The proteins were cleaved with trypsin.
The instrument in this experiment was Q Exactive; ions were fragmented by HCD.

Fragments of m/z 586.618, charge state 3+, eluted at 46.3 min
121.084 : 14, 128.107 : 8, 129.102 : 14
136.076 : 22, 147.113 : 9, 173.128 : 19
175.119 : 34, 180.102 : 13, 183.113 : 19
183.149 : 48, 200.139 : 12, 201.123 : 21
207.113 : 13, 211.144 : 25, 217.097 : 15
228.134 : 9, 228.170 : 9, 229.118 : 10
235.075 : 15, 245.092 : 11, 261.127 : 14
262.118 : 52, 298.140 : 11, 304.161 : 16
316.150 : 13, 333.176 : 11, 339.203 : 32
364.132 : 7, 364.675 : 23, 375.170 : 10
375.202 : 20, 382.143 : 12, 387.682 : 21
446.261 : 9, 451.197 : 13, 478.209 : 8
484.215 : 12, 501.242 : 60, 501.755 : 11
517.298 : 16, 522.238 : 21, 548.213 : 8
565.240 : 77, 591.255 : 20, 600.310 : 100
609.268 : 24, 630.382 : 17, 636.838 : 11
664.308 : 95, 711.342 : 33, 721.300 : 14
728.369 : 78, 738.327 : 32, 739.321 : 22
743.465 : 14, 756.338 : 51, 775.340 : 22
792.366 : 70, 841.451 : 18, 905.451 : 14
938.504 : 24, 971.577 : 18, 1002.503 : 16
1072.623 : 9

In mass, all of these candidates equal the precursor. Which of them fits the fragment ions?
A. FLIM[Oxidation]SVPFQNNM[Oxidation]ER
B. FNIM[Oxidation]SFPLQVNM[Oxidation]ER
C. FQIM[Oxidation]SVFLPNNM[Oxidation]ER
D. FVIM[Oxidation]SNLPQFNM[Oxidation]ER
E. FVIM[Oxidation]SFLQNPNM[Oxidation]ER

FNIM[Oxidation]SFPLQVNM[Oxidation]ER, listed as B.

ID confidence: very high, 99%
Interpreted peaks: 175.119 is y1, 183.149 is internal PL-CO, 200.139 is internal NI-CO, 211.144 is internal PL, 217.097 is y3-H2O++, 228.134 is internal NI, 235.075 is internal M[Oxidation]S, 245.092 is b2-NH3, 261.127 is internal IM[Oxidation], 262.118 is b2, 304.161 is y2, 339.203 is internal PLQ, 364.132 is internal M[Oxidation]SF-H2O, 375.170 is internal NIM[Oxidation], 375.202 is b3, 382.143 is internal M[Oxidation]SF, 387.682 is y6-H2O++, 451.197 is y3, 501.242 is y4-CH4SO, 501.755 is y8++, 522.238 is b4, 548.213 is y4-NH3, 565.240 is y4, 591.255 is b5-H2O, 600.310 is y5-CH4SO, 609.268 is b5, 664.308 is y5, 728.369 is y6-CH4SO, 738.327 is b6-H2O, 756.338 is b6, 775.340 is y6-NH3, 792.366 is y6, 841.451 is y7-CH4SO, 905.451 is y7, 938.504 is y8-CH4SO, 1002.503 is y8
Likely also present: VTDLLIALGEK, 2+, precursor 586.35. Ions: 147.113 is y1, 201.123 is b2, 316.150 is b3, 333.176 is y3, 446.261 is y4, 517.298 is y5, 630.382 is y6, 743.465 is y7, 971.577 is y9, 1072.623 is y10